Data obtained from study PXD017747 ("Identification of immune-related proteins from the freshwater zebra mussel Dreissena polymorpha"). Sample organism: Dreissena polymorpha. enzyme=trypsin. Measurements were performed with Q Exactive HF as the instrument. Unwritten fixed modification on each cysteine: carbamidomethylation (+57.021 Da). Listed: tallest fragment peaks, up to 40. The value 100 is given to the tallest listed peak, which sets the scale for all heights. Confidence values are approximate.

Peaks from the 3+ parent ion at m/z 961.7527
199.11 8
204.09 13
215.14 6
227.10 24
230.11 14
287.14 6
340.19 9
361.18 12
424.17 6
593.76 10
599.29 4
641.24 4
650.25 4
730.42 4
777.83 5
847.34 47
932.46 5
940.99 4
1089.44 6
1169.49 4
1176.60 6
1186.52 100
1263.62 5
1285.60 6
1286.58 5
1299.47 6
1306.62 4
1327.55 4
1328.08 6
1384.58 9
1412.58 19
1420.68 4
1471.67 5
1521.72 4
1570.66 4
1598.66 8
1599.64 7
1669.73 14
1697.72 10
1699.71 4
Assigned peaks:
361.18  y3
847.34  y7
424.17  y7(2+)
1089.44  y9
1186.52  y10
593.76  y10(2+)
1285.60  y11
1471.67  y12
1327.55  y22(2+)
230.11  b2
287.14  b3
1299.47  b11
650.25  b11(2+)
1412.58  b12
1598.66  b13
1697.72  b14
1169.49  y10-NH3
641.24  b11-H2O(2+)
1384.58  a12
1570.66  a13
1669.73  a14
199.11  internal-PE-CO
227.10  internal-PE
340.19  internal-PEL
Shortlist:
#1 TQGYDSECRDSIWVPELPNCDADR: highly likely, 90%
Molecular formula: C119H179N35O45S2
Calculated monoisotopic mass: 2882.2236 Da
Error: +4.4 ppm
Backbone bonds with an ion: 9 of 23